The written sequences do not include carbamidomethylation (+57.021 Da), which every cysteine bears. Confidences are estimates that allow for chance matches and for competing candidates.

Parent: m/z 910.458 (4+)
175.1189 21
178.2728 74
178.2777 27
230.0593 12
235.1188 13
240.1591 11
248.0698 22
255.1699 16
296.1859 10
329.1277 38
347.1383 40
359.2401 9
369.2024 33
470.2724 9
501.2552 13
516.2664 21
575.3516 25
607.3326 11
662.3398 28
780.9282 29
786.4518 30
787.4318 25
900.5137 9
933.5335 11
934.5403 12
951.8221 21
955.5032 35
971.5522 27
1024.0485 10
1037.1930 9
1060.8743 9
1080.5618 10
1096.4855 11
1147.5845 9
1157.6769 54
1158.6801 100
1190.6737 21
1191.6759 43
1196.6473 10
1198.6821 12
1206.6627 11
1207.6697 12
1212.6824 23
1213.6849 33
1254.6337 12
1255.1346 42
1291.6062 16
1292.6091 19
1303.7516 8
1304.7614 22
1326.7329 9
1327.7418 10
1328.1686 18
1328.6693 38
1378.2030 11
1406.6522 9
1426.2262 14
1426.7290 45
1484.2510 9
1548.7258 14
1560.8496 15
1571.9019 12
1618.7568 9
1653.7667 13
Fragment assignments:
175.1189 y1 +R
575.3516 y5
787.4318 y7 +PD
900.5137 y8 +L
971.5522 y9 +A
1198.6821 y11 +NI
1326.7329 y12 +Q
1560.8496 y14 +PH
780.9282 y14^2
1080.5618 y19^2
1254.6337 y22^2 +GQY
1328.1686 y23^2 +F
248.0698 b2 +CS
347.1383 b3 +V
230.0593 b2-H2O
329.1277 b3-H2O
1255.1346 y22^2 iso1
1327.7418 y12 iso1
1328.6693 y23^2 iso1
Best hit: CSVIAAANPVFGQYDVNRDPHQNIALPDSLLSR isolated at M+1 (moderate, 65%) / CSVIAAAN(+0.98)PVFGQYDVNRDPHQNIALPDSLLSR (very low, 10%) / CSVIAAANPVFGQ(+0.98)YDVNRDPHQNIALPDSLLSR (very low, 5%)
Protein match: DNA replication licensing factor MCM3 (MCM3, P24279)

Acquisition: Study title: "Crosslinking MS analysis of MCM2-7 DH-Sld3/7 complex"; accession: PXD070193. organism=Saccharomyces cerevisiae. Conditions of this sample: run type: fraction series; material: purified MCM2-7 double hexamer-Sld3/Sld7 protein complex; treatment: BS3 crosslinking; dose: 5 mM BS3; extract: tryptic peptides, size exclusion enriched crosslinked peptides; fraction: SEC fraction 9. Proteins were digested with trypsin. Acquired on Orbitrap Fusion Lumos.